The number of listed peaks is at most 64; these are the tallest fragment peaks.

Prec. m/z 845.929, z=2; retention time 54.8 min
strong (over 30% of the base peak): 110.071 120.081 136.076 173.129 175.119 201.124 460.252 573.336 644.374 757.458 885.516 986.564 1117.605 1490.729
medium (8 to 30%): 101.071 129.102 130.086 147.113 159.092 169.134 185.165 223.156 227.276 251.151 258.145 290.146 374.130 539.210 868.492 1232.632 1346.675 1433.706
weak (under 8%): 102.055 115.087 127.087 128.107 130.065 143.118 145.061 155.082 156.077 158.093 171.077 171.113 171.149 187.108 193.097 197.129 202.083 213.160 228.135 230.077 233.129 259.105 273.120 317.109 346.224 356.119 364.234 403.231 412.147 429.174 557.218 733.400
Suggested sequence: SIGSNDMTQLALGLDR
Confidence: confident, 99%
Mods: none
Intensity explained: 64%
Cleavages seen: 14 of 15
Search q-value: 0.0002
Observed mass: 1689.843 Da
Termini: one end was not made by the enzyme
Peaks accounted for: 101.071 Q immonium, 143.118 int(IG-CO), 145.061 int(GS), 158.093 y1-NH3+, 171.113 int(IG), 173.129 a2+, 175.119 y1+, 201.124 b2+, 202.083 int(SN), 230.077 int(ND), 258.145 b3+, 259.105 int(GSN), 273.120 y2-NH3+, 290.146 y2+, 317.109 int(SND), 374.130 int(GSND), 403.231 y3+, 460.252 y4+, 557.218 b6-NH3+, 573.336 y5+, 644.374 y6+, 757.458 y7+, 868.492 y8-NH3+, 885.516 y8+, 986.564 y9+, 1117.605 y10+, 1232.632 y11+, 1346.675 y12+, 1433.706 y13+, 1490.729 y14+

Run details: Enzyme used for proteolysis: trypsin. Fragmentation used: HCD.